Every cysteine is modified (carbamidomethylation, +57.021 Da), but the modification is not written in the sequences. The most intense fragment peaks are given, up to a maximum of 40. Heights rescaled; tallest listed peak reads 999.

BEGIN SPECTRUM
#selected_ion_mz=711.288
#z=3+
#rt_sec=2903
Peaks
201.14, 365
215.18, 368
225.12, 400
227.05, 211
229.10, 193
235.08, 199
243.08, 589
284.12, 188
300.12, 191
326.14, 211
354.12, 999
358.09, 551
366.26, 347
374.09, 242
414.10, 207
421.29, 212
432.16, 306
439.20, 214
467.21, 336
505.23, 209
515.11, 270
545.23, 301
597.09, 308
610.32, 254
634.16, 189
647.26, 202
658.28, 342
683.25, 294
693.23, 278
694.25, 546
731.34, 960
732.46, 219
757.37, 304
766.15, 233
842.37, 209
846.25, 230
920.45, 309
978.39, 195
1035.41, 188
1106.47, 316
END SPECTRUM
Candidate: MDENM[Oxidation]EFLEMDPEMAQR (confidence 50%); M[Oxidation]DENMEFLEMDPEMAQR (confidence 45%)
Protein match: Vegetative protein 296 (sufC, P80866)
Neutral mass: 2130.842 Da
Fragment annotation, taking the likeliest candidate: 229.10 b2-H2O+, 358.09 b3-H2O+, 366.26 y6++, 374.09 y3+, 505.23 y4+, 610.32 y10++, 634.16 y5+, 731.34 y6+, 732.46 y6+ M+1, 766.15 b6+, 846.25 y7+, 1106.47 y9+

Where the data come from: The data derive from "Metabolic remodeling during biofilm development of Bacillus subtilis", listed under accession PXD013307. Source organism: Bacillus subtilis subsp. subtilis NCIB 3610 = ATCC 6051 = DSM 10. Sample conditions: strain: NCIB 3610; material: pellicle biofilm cells; time: 32 h. Digestion protease: trypsin. Fragmentation was carried out by HCD. Expect fragment mass errors of up to 0.5 m/z.